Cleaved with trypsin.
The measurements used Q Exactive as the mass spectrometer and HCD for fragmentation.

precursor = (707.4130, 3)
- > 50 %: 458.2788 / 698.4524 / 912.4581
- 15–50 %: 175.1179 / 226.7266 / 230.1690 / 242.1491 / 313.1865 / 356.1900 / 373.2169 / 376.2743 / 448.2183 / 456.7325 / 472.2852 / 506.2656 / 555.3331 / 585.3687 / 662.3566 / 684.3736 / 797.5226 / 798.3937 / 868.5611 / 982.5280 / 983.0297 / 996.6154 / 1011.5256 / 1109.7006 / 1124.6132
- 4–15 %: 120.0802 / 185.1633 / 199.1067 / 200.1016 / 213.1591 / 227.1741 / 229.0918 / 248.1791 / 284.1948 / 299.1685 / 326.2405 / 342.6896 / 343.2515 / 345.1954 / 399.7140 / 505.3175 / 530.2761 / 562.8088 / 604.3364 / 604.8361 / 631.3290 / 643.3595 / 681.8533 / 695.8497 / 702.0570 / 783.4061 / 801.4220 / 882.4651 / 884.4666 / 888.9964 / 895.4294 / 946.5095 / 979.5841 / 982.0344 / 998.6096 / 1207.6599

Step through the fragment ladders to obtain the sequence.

The neutral mass calculated from the precursor m/z 707.4130 and charge 3+ is 2119.217 Da.

Here is the y series, read from the C-terminus and starting from water plus a proton (19.018):
y1 175.1179: +156.1001 = R
y3 373.2169: +198.0990 = a gap (could be P + T, in either order)
y4 472.2852: +99.0683 = V
y5 585.3687: +113.0835 = L/I
y6 698.4524: +113.0837 = L/I
y7 797.5226: +99.0702 = V
y8 868.5611: +71.0385 = A
y9 996.6154: +128.0543 = Q
y10 1109.7006: +113.0852 = L/I
From: last y ion; to: whole peptide (MH+); difference: 1010.52 = a gap that this step does not resolve

The b ladder begins at 1.007 (a proton) and is read from the N-terminus:
b1 343.2515: +342.2442 = L/I with the terminal +229.16
b2 458.2788: +115.0273 = D
b3 555.3331: +97.0543 = P
b4 684.3736: +129.0405 = E
b6 912.4581: +228.0845 = a gap (could be M + P, or N + N, in either order)
b7 1011.5256: +99.0675 = V
b8 1124.6132: +113.0876 = L/I

These singly charged ions give only part of the sequence: (+229.16)-LDPE<gap 228.0845>VLQAVLLV<gap 198.0990>R. Leu and Ile weigh the same, so both are written L.

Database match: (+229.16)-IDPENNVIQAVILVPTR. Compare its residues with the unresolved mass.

NN weighs 228.086, for the gap of 228.0845.
PT weighs 198.100, for the gap of 198.0990.
Its calculated mass is 2119.220 Da, and the precursor gives 2119.217.

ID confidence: 99%
Fragment matches: 175.1179 is y1, 185.1633 is internal VI-28, 199.1067 is internal PT, 200.1016 is internal QA, 213.1591 is internal VI, 227.1741 is internal IL, 229.0918 is internal NN, 230.1690 is intact tag, 242.1491 is internal IQ, 284.1948 is internal AVI, 299.1685 is internal QAV, 313.1865 is internal IQA, 326.2405 is internal VIL, 343.2515 is b1, 356.1900 is y3-17, 373.2169 is y3, 458.2788 is b2, 472.2852 is y4, 555.3331 is b3, 585.3687 is y5, 684.3736 is b4, 698.4524 is y6, 797.5226 is y7, 868.5611 is y8, 884.4666 is a6, 895.4294 is b6-17, 912.4581 is b6, 979.5841 is y9-17, 996.6154 is y9, 1011.5256 is b7, 1109.7006 is y10, 1124.6132 is b8